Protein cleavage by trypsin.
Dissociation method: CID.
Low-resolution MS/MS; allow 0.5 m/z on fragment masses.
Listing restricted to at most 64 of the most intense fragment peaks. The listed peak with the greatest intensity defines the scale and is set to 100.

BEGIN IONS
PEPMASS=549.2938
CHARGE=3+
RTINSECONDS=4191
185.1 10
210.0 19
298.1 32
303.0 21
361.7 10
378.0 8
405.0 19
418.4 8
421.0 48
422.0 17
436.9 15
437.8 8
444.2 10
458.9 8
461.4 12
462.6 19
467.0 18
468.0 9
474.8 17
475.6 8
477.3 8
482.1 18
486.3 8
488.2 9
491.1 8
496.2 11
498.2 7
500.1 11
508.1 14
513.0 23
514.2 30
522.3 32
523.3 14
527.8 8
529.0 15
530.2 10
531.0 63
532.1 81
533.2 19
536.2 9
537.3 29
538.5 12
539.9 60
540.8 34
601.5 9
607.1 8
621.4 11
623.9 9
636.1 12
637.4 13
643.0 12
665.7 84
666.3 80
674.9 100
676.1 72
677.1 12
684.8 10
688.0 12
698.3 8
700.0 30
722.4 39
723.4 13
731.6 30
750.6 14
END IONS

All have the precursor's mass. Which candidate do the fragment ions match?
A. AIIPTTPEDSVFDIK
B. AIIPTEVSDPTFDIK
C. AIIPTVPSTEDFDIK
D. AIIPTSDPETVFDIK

AIIPTSDPETVFDIK, choice D.

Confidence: confident, 99%
Annotation:
ion	m/z
b2	185.1
b3	298.1
y8(2+)	474.8
y4	522.3
y4 iso1	523.3
y9(2+)	532.1
y5	621.4
y12(2+)	674.9
b7	698.3
y6	722.4
y6 iso1	723.4
y13(2+)	731.6
b14(2+)	750.6